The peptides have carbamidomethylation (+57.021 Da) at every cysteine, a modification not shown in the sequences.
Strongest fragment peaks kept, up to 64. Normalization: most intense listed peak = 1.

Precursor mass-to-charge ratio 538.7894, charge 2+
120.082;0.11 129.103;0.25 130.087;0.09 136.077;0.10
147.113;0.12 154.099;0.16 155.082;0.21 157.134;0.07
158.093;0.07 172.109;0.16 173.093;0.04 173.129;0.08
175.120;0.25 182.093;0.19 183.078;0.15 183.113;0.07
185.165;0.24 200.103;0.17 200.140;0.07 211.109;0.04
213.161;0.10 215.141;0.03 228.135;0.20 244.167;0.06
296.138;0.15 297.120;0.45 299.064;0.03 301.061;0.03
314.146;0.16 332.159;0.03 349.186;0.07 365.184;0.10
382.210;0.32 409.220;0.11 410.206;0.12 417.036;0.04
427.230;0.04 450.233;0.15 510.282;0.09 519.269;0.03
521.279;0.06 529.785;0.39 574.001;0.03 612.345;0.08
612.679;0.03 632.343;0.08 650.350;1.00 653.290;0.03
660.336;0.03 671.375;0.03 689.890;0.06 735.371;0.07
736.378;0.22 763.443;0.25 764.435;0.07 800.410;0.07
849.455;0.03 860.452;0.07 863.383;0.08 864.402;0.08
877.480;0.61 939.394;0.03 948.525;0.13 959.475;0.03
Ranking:
1. QANILSTSSR | 99%
Modifications: none
Molecular formula: C43H77N15O17
Mass error: +1.9 ppm
Intensity explained: 59%
Cleavages seen: 7 of 9
Precursor neutral mass: 1075.564 Da
Stretches of unproven order: L5-S6
Annotation:
| m/z | ion |
|---|---|
| 158.09 | y1-NH3 |
| 172.11 | a2 |
| 175.12 | y1 |
| 182.09 | b2-H2O |
| 183.08 | b2-NH3 |
| 200.10 | b2 |
| 200.14 | int. NI-CO |
| 228.14 | int. NI |
| 296.14 | b3-H2O |
| 297.12 | b3-NH3 |
| 314.15 | b3 |
| 332.16 | y3-NH3 |
| 349.19 | y3 |
| 409.22 | b4-H2O |
| 410.21 | b4-NH3 |
| 427.23 | b4 |
| 450.23 | y4 |
| 529.79 | prec-H2O 2+ |
| 632.34 | y6-H2O |
| 650.35 | y6 |
| 763.44 | y7 |
| 860.45 | y8-NH3 |
| 877.48 | y8 |
| 948.53 | y9 |

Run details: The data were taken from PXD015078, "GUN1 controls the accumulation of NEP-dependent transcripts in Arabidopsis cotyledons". Species: Arabidopsis thaliana. Recorded for this sample: strain: Col-0; genotype: wild type; material: seedlings (cotyledons); treatment: none (no lincomycin); time: 6 days after sowing; extract: soluble protein fraction. Proteins were cut into peptides with trypsin. MS used: Q Exactive.